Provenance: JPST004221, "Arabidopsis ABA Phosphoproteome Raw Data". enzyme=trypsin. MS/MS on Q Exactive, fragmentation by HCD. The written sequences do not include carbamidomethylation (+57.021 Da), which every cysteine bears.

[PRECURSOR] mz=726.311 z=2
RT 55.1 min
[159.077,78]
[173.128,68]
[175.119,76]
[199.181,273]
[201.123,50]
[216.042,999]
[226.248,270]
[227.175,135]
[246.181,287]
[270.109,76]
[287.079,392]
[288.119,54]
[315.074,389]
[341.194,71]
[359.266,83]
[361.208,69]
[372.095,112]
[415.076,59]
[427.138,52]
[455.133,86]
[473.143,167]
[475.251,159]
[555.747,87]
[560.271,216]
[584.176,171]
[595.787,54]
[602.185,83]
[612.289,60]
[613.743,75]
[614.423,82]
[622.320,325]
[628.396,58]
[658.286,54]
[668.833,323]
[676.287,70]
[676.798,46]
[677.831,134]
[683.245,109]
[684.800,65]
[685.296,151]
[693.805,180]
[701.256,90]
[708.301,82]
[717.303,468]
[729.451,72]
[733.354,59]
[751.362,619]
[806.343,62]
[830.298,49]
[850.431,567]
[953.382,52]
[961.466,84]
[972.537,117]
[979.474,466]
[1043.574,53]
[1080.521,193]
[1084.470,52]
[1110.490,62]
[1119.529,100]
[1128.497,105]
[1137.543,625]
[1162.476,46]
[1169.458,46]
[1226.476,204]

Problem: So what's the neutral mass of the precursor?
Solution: The m/z less the proton mass (1.00728), all multiplied by 2, is 1450.607 Da.

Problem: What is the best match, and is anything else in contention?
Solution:
1) Y[Phospho]AGTEVEFNDVK	0.99

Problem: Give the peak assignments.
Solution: 159.077: internal GT; 216.042: a1; 246.181: y2; 270.109: internal GTE-H2O; 287.079: a2; 288.119: internal GTE; 315.074: b2; 361.208: y3; 372.095: b3; 455.133: b4-H2O; 473.143: b4; 475.251: y4; 560.271: y10-H2O^2; 584.176: b5-H2O; 595.787: y11-H2O^2; 602.185: b5; 622.320: y5; 683.245: b6-H2O; 701.256: b6; 717.303: p-H2O^2; 733.354: y6-H2O; 751.362: y6; 830.298: b7; 850.431: y7; 961.466: y8-H2O; 979.474: y8; 1080.521: y9; 1119.529: y10-H2O; 1137.543: y10